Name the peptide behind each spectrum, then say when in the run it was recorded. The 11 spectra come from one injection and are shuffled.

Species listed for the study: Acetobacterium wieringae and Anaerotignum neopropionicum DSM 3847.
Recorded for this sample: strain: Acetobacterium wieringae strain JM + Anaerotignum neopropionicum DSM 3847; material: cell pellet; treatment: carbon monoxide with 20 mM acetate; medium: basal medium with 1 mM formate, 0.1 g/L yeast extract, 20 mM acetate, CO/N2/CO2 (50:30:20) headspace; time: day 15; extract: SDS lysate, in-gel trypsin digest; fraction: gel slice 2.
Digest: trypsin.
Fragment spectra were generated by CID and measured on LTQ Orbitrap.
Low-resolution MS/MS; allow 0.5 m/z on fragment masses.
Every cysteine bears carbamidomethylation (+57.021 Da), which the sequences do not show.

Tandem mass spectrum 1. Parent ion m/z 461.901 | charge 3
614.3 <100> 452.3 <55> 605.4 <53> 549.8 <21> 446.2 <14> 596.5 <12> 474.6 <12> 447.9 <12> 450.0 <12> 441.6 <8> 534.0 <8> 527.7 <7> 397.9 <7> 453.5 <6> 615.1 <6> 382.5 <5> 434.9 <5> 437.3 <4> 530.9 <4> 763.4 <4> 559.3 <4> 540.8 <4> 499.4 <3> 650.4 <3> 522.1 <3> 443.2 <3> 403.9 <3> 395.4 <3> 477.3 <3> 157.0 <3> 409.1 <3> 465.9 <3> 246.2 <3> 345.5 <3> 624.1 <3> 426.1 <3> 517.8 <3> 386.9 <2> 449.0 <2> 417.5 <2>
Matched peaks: 246.2: y2+ +AR; 434.9: y8++; 499.4: y9++ +E; 549.8: y10++ +T; 614.3: y11++ +E; 157.0: b2+ +GV; 605.4: b12++; 596.5: b12-H2O++
Candidates, best first:
1. GVETEEHAATIAR	very high, 99%
tR = 15.2 min

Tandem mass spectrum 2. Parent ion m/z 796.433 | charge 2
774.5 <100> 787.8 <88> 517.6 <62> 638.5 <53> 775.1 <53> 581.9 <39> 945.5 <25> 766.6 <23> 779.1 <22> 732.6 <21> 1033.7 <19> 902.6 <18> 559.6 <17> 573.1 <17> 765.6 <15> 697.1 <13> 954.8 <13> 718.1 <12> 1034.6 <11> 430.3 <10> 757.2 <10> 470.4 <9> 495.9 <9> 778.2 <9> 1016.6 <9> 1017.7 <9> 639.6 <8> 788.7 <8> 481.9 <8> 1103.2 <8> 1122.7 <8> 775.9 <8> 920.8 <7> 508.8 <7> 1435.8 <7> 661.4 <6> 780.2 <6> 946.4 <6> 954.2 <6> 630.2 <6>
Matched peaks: 470.4: y4+; 638.5: y6+ +PA; 481.9: y9++ +PAR; 1033.7: y10+ +A; 517.6: y10++; 581.9: y11++ +E; 697.1: y13++ +TE; 732.6: y14++ +A; 430.3: b4+; 1122.7: b11+; 1016.6: y10-NH3+; 573.1: y11-H2O++; 787.8: p-H2O++; 639.6: y6+ 13C
Candidates, best first:
1. KATEEAPARPAPTPR	very high, 99%
tR = 10.4 min

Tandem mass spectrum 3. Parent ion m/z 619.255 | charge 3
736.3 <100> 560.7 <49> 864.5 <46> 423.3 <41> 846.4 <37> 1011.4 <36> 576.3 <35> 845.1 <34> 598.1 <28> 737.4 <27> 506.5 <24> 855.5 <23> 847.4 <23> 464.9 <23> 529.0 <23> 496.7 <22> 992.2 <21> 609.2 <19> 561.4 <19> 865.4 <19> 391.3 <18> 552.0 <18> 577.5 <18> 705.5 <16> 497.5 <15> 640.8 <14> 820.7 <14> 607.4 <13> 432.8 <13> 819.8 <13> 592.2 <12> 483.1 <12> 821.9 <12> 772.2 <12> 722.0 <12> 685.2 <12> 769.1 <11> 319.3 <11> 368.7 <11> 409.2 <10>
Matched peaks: 319.3: y3+ +TAK; 576.3: y5+ +EQ; 736.3: y6+ +C; 368.7: y6++; 864.5: y7+ +Q; 432.8: y7++; 1011.4: y8+ +F; 506.5: y8++; 391.3: b3+ +M[Oxidation]KD; 685.2: b5+ +M[Oxidation]F; 845.1: b6+ +C; 423.3: b6++; 992.2: b7+ +F; 496.7: b7++; 560.7: b8++ +Q; 640.8: b9++ +C; 705.5: b10++ +E; 769.1: b11++ +Q; 819.8: b12++ +T; 855.5: b13++ +A; 577.5: y5+ 13C; 737.4: y6+ 13C; 865.4: y7+ 13C
Candidates, best first:
1. M[Oxidation]KDM[Oxidation]FCFQCEQTAK	very high, 99%
tR = 22.1 min

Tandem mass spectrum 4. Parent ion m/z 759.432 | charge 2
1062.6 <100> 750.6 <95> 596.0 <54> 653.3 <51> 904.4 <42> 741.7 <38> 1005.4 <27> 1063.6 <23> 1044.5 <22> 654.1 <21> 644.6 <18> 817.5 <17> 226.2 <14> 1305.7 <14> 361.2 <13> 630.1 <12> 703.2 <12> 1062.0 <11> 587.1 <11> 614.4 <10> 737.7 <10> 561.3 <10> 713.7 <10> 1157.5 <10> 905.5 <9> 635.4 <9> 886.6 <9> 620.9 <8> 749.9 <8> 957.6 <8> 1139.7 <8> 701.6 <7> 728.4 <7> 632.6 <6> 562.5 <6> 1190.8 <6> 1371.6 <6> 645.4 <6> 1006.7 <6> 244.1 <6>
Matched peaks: 361.2: y3+ +TIK; 561.3: y5+ +TV; 632.6: y6+ +A; 817.5: y8+ +GQ; 904.4: y9+ +S; 1005.4: y10+ +T; 1062.6: y11+ +G; 1190.8: y12+ +K; 596.0: y12++; 1305.7: y13+ +D; 653.3: y13++; 703.2: y14++ +V; 614.4: b6+; 701.6: b7+ +S; 886.6: b9+ +GQ; 957.6: b10+ +A; 1157.5: b12+ +TV; 630.1: b13++ +T; 1371.6: b14+ +I; 1044.5: y11-H2O+; 587.1: y12-H2O++; 644.6: y13-H2O++; 1139.7: b12-H2O+; 750.6: p-H2O++; 905.5: y9+ 13C; 1063.6: y11+ 13C
Candidates, best first:
1. IVDKGTSGQATVTIK	very high, 99%
tR = 15.9 min

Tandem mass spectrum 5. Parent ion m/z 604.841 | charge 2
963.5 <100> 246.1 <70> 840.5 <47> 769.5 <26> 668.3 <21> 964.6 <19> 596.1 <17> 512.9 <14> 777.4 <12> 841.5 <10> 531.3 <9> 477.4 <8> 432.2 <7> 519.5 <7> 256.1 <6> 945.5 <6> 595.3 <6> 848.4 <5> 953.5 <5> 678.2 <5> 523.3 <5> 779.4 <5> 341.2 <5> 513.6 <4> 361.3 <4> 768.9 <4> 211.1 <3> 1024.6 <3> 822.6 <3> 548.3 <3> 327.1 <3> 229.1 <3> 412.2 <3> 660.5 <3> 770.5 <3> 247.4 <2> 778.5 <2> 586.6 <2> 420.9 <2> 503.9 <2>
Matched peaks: 246.1: y2+ +AR; 361.3: y3+ +D; 432.2: y4+ +A; 531.3: y5+ +V; 668.3: y6+ +H; 769.5: y7+ +T; 840.5: y8+ +A; 420.9: y8++; 953.5: y9+ +I; 477.4: y9++; 1024.6: y10+ +A; 512.9: y10++; 548.3: y11++ +A; 256.1: b3+ +LAA; 678.2: b7+; 777.4: b8+ +V; 848.4: b9+ +A; 963.5: b10+ +D; 229.1: y2-NH3+; 523.3: b6-H2O+; 660.5: b7-H2O+; 945.5: b10-H2O+; 341.2: a4+; 596.1: p-H2O++; 770.5: y7+ 13C; 778.5: b8+ 13C; 841.5: y8+ 13C; 964.6: b10+ 13C
Candidates, best first:
1. LAAIATHVADAR	very high, 99%
tR = 19.3 min

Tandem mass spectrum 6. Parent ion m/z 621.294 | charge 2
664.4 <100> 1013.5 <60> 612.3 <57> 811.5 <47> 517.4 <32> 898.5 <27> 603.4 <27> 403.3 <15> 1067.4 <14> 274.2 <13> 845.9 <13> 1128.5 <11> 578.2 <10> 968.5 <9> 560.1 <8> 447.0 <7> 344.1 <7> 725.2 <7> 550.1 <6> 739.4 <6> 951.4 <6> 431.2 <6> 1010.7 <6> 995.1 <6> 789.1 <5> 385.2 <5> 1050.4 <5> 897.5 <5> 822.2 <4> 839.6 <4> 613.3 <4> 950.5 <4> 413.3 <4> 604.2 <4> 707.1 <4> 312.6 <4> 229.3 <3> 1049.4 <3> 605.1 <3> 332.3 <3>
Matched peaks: 274.2: y2+ +VR; 403.3: y3+ +E; 517.4: y4+ +N; 664.4: y5+ +F; 811.5: y6+ +F; 898.5: y7+ +S; 1013.5: y8+ +D; 1128.5: y9+ +D; 229.3: b2+ +LD; 344.1: b3+ +D; 431.2: b4+ +S; 578.2: b5+ +F; 725.2: b6+ +F; 968.5: b8+ +NE; 1067.4: b9+ +V; 385.2: y3-H2O+; 413.3: b4-H2O+; 560.1: b5-H2O+; 950.5: b8-H2O+; 951.4: b8-NH3+; 1049.4: b9-H2O+; 1050.4: b9-NH3+; 612.3: p-H2O++
Candidates, best first:
1. LDDSFFNEVR	very high, 99%
tR = 36.4 min

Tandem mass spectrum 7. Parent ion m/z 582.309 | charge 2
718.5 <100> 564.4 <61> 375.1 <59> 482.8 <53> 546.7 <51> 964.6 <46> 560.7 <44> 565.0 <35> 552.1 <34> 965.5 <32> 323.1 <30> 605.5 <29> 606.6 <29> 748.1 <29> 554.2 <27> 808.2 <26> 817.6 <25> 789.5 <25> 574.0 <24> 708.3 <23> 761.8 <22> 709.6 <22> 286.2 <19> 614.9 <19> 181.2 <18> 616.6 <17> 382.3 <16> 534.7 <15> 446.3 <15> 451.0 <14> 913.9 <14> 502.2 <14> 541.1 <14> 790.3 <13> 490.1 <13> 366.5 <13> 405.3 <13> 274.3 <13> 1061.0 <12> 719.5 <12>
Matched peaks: 375.1: y3+ +SLR; 605.5: y5+ +ET; 718.5: y6+ +I; 817.6: y7+ +V; 964.6: y8+ +M[Oxidation]; 482.8: y8++; 546.7: y9++ +Q; 446.3: b4+; 789.5: b7+ +IET; 719.5: y6+ 13C; 965.5: y8+ 13C
Candidates, best first:
1. AQM[Oxidation]VIETSLR	very high, 99%
tR = 21.4 min

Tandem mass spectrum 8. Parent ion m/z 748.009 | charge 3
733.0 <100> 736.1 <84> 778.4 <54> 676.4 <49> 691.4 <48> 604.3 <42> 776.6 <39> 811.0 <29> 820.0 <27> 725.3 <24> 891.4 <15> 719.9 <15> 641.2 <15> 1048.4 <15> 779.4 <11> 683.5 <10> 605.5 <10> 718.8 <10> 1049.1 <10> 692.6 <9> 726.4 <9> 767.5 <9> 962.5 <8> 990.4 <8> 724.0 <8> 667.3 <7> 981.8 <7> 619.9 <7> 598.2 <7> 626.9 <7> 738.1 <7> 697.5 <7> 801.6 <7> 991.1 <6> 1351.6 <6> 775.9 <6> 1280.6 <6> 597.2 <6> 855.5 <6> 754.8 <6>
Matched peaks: 604.3: y5+; 691.4: y6+ +S; 778.4: y7+ +S; 891.4: y8+ +L; 962.5: y9+ +A; 990.4: y18++; 1280.6: b11+; 641.2: b11++; 1351.6: b12+ +A; 676.4: b12++; 733.0: b13++ +L; 776.6: b14++ +S; 820.0: b15++ +S; 1048.4: b19++; 801.6: y15-H2O++; 724.0: b13-H2O++; 767.5: b14-H2O++; 692.6: y6+ 13C; 779.4: y7+ 13C
Candidates, best first:
1. YVAECDRSDIAALSSPECAK	very high, 99%
tR = 24.5 min

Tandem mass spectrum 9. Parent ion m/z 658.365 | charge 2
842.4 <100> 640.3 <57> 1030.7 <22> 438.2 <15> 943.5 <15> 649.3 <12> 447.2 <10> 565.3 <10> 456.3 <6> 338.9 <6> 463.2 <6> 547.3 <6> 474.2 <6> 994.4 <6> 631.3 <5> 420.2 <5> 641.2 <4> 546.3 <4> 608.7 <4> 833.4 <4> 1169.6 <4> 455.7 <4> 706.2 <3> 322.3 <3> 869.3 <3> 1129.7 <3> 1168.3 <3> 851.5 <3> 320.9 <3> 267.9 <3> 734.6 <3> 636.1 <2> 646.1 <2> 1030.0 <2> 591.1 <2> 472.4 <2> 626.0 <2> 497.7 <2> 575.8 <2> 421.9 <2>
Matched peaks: 447.2: y4+; 546.3: y5+ +V; 842.4: y8+ +PAQ; 421.9: y8++; 943.5: y9+ +T; 472.4: y9++; 1030.7: y10+ +S; 565.3: y11++ +V; 474.2: b5+; 869.3: b9+; 1169.6: b12+ +TQA; 456.3: b5-H2O+; 851.5: b9-H2O+; 649.3: p-H2O++
Candidates, best first:
1. VSVSTPAQVTQAK	very high, 99%
tR = 18.2 min

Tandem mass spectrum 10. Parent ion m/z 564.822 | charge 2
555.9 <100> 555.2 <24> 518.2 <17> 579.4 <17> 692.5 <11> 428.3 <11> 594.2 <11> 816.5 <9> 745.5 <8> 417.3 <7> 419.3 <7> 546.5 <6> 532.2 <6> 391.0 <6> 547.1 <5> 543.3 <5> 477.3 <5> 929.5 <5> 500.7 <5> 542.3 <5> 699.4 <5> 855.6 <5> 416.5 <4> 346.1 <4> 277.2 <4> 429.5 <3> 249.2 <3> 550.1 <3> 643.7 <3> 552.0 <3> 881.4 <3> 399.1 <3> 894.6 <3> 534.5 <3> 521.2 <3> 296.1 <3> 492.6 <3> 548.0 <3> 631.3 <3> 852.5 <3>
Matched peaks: 346.1: y3+ +AQK; 417.3: y4+ +A; 518.2: y5+ +T; 631.3: y6+ +I; 745.5: y7+ +N; 816.5: y8+ +A; 929.5: y9+ +I; 399.1: y4-H2O+; 296.1: b3-NH3+; 594.2: b6-NH3+; 555.9: p-H2O++
Candidates, best first:
1. QAIANITAAQK	very high, 99%
tR = 18.7 min

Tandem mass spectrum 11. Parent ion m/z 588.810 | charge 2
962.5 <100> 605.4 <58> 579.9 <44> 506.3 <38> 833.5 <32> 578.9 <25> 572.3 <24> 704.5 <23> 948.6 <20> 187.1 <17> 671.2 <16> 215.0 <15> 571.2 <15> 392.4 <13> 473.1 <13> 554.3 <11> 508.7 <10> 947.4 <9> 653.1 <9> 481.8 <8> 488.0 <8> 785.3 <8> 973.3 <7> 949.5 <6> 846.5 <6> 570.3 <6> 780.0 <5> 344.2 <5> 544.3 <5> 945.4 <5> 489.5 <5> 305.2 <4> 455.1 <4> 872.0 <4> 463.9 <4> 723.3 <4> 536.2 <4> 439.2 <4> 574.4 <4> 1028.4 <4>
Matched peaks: 305.2: y3+ +TGK; 392.4: y4+ +S; 506.3: y5+ +N; 605.4: y6+ +V; 704.5: y7+ +V; 833.5: y8+ +E; 962.5: y9+ +E; 481.8: y9++; 215.0: b2+ +TL; 344.2: b3+ +E; 473.1: b4+ +E; 572.3: b5+ +V; 671.2: b6+ +V; 785.3: b7+ +N; 455.1: b4-H2O+; 554.3: b5-H2O+; 544.3: a5+; 187.1: a2+ or y2-NH3+; 579.9: p-H2O++
Candidates, best first:
1. TLEEVVNSTGK	very high, 99%
tR = 21.9 min